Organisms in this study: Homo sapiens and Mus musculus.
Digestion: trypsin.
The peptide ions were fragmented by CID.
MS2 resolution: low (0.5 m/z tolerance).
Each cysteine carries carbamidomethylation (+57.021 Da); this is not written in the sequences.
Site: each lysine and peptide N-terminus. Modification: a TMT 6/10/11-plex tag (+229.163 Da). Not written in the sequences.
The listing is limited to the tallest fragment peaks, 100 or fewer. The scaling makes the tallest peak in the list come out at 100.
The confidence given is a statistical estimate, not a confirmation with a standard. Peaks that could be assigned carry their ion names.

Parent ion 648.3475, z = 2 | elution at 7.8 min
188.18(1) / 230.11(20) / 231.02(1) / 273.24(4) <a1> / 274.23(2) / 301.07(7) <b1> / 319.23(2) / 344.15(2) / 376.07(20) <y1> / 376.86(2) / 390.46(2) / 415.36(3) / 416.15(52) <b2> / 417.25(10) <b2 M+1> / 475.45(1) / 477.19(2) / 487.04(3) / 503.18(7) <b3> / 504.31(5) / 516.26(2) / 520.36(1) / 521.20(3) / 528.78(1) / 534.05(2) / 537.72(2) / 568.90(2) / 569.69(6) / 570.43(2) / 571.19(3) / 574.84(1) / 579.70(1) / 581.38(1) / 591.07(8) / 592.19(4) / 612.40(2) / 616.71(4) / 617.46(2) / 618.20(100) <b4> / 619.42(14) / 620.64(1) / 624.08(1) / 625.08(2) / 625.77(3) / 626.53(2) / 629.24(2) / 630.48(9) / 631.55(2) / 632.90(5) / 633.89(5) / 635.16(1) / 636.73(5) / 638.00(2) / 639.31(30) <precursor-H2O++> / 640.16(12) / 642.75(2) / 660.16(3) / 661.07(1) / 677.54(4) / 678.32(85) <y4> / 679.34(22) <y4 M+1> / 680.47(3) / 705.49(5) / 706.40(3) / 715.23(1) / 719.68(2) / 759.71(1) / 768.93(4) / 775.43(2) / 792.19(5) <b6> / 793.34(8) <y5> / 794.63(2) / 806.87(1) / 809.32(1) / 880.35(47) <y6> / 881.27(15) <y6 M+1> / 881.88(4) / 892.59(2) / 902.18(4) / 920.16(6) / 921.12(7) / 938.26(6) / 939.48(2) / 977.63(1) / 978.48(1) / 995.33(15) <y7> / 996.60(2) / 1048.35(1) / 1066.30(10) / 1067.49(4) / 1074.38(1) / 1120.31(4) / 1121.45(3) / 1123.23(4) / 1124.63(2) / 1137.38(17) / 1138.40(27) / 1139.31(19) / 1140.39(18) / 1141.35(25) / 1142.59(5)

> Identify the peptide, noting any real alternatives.
  ADSDSSQK, probability 99%

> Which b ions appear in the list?
b1, b2, b3, b4 and b6.

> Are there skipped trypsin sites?
No missed sites.